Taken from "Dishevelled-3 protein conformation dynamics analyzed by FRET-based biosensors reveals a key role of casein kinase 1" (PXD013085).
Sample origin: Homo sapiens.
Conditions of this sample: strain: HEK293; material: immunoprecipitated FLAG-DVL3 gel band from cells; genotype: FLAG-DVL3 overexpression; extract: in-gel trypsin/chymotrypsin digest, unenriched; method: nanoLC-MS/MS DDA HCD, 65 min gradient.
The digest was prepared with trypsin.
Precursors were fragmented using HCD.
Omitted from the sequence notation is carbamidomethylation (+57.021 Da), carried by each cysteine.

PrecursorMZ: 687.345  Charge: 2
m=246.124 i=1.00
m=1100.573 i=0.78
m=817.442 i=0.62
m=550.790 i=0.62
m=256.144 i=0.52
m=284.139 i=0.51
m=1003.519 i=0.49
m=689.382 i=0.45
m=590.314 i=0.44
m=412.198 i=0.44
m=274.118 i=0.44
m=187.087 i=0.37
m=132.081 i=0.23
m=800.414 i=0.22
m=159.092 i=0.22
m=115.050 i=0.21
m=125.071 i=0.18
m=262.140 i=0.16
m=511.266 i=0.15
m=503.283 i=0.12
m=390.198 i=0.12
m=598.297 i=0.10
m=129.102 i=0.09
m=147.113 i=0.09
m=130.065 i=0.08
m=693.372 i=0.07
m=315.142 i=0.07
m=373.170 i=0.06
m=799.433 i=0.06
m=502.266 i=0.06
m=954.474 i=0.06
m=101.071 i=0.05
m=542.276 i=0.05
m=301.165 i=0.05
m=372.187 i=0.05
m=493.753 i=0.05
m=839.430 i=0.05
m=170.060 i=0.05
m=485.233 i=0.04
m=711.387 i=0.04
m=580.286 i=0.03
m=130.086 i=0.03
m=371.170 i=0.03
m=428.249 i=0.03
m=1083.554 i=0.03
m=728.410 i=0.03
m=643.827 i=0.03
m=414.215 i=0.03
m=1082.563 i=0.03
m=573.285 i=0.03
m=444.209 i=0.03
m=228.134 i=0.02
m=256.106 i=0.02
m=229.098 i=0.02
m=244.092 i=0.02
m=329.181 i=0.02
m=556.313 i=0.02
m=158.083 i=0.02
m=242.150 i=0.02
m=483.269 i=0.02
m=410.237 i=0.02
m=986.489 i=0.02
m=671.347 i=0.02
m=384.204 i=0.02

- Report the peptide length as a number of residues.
  11 residues.

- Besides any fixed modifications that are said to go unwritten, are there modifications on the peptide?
  No, there is none to report.

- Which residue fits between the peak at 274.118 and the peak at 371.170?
  A residue mass of 97.053, that of proline (P), matches the observed gap of 97.052.

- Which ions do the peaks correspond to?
  147.11 (y1 +K); 262.14 (y2 +D); 390.20 (y3 +Q); 503.28 (y4 +L); 590.31 (y5 +S); 689.38 (y6 +V); 817.44 (y7 +Q); 1003.52 (y8 +W); 502.27 (y8^2); 1100.57 (y9 +P); 550.79 (y9^2); 643.83 (y10^2 +W); 274.12 (b2 +SW); 371.17 (b3 +P); 129.10 (y1-18); 130.09 (y1-17); 372.19 (y3-18); 373.17 (y3-17); 573.29 (y5-17); 799.43 (y7-18); 800.41 (y7-17); 986.49 (y8-17); 493.75 (y8-17^2); 1082.56 (y9-18); 1083.55 (y9-17); 542.28 (y9-17^2); 256.11 (b2-18); 246.12 (a2); 228.13 (internal QV); 242.15 (internal LQ); 244.09 (internal QD); 256.14 (internal WP-28); 284.14 (internal WP); 329.18 (internal SLQ); 412.20 (internal PWQ); 414.22 (internal WQV); 428.25 (internal QVSL); 444.21 (internal SLQD); 511.27 (internal PWQV); 598.30 (internal PWQVS); 101.07 (Imm-Q); 159.09 (Imm-W)

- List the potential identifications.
  #1 SWPWQVSLQDK (prob. 0.99)